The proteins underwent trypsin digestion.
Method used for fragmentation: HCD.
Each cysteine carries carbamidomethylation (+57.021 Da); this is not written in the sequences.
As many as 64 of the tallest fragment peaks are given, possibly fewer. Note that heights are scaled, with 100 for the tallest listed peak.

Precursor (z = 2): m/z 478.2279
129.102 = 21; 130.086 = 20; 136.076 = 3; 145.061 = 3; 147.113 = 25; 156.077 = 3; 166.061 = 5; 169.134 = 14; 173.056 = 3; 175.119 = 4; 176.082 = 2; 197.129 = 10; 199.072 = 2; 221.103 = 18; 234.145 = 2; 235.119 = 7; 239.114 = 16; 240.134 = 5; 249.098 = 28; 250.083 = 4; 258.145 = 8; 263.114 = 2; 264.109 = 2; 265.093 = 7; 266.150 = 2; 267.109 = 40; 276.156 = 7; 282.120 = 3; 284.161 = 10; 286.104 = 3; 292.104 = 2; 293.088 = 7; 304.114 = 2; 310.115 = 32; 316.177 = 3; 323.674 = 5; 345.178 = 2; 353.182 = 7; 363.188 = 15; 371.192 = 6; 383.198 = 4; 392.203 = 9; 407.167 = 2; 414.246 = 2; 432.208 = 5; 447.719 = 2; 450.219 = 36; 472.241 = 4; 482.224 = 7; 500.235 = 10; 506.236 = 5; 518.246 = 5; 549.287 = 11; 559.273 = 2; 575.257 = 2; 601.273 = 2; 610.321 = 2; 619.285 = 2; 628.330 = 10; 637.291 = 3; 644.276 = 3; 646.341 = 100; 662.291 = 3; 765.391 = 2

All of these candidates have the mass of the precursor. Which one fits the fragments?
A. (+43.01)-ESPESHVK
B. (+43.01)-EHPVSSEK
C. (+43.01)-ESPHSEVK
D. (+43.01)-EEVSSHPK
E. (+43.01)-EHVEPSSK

B, (+43.01)-EHPVSSEK. Ion matches (b and y): 3 for A, 12 for B, 3 for C, 3 for D and 7 for E.

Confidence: very strong
Peak labels: {"y1-H2O": 129.102, "y1-NH3": 130.086, "a1": 145.061, "y1": 147.113, "int PV-CO": 169.134, "b1": 173.056, "int PV": 197.129, "int HP": 235.119, "y2-H2O": 258.145, "int PVS-H2O": 266.150, "y2": 276.156, "a2": 282.120, "int PVS": 284.161, "int SSE-H2O": 286.104, "b2-H2O": 292.104, "int SSE": 304.114, "b2": 310.115, "y6++": 323.674, "y3-H2O": 345.178, "y3": 363.188, "int PVSS": 371.192, "y7-H2O++": 383.198, "y7++": 392.203, "b3": 407.167, "y4-H2O": 432.208, "y4": 450.219, "int PVSSE": 500.235, "b4": 506.236, "y5": 549.287, "b5-H2O": 575.257, "y6-H2O": 628.330, "y6": 646.341, "b6-H2O": 662.291, "y7-H2O": 765.391}